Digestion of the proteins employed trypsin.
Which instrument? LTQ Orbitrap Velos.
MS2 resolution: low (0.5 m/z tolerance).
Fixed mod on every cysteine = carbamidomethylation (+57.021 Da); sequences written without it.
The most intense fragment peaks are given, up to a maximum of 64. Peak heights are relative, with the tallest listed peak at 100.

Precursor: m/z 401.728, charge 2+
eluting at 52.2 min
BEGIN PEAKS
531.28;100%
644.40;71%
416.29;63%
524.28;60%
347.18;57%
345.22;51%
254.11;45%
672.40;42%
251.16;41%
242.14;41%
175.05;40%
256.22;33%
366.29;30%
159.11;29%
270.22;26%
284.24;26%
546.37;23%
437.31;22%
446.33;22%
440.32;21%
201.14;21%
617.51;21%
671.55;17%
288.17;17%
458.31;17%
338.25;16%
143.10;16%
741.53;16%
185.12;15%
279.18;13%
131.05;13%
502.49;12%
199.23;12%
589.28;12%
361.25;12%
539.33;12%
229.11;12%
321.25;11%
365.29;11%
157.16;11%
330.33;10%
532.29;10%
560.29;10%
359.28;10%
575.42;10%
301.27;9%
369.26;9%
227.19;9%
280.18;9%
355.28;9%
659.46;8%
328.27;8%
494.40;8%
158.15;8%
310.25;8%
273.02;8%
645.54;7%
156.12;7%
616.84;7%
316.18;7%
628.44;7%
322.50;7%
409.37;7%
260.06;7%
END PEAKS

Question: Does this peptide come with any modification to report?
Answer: None.

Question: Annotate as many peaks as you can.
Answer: 175.05 is y1 +R, 288.17 is y2 +L, 345.22 is y3 +G, 416.29 is y4 +A, 531.28 is y5 +D, 644.40 is y6 +L, 366.29 is y7²⁺ +S, 159.11 is b2 +AS, 458.31 is b5 +LDA, 628.44 is b7 +GL, 157.16 is y1-H2O, 270.22 is y2-H2O, 254.11 is b3-H2O, 369.26 is b4-H2O, 440.32 is b5-H2O, 131.05 is a2, 532.29 is y5 iso1, 645.54 is y6 iso1

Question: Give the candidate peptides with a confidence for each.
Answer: {"ASLDAGLR": "high, 99%"}

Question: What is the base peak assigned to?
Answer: For m/z 531.28, the assignment is y5: the last 5 residues (DAGLR), charge 1+.

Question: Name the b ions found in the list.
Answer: b2, b5 and b7.

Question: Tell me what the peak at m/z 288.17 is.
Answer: The ion y2 gives the peak at m/z 288.17; it corresponds to the last 2 residues (LR), charge 1+.